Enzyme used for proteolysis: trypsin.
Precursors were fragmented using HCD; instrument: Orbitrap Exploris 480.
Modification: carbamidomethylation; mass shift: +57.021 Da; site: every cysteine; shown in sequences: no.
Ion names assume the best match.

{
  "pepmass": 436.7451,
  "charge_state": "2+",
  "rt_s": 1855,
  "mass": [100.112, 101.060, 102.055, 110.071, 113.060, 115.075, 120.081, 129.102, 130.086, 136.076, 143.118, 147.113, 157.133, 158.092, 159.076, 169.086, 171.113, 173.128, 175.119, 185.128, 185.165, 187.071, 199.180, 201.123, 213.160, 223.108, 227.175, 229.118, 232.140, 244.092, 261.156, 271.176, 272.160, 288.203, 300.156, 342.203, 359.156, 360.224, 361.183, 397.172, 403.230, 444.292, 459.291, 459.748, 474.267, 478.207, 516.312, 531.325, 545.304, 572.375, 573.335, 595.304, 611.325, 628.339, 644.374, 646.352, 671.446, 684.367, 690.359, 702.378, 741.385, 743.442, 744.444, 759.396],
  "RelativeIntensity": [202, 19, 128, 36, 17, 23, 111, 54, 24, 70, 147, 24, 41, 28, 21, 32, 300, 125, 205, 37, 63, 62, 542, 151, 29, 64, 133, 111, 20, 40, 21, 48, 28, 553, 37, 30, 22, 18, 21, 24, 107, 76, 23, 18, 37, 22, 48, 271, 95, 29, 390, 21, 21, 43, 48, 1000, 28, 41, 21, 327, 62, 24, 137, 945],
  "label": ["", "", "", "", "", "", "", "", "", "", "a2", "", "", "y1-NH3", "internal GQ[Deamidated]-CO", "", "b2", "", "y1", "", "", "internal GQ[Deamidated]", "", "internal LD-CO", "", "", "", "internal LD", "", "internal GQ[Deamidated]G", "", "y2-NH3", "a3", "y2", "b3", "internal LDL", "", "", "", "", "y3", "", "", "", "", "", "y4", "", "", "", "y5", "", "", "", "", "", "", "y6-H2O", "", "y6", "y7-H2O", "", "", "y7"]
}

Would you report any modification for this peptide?
Yes, modified as follows: deamidation on Q3.

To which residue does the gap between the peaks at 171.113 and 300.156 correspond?
The match is glutamine (Q) with deamidation: gap 129.043, residue mass 129.043.

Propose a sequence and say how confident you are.
LGQ[Deamidated]GLDLR [0.99]

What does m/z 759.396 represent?
The ion at m/z 759.396 is y7, corresponding to the last 7 residues (GQGLDLR), charge 1+.

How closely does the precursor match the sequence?
We calculate m/z 436.7454, so the error is -0.8 ppm.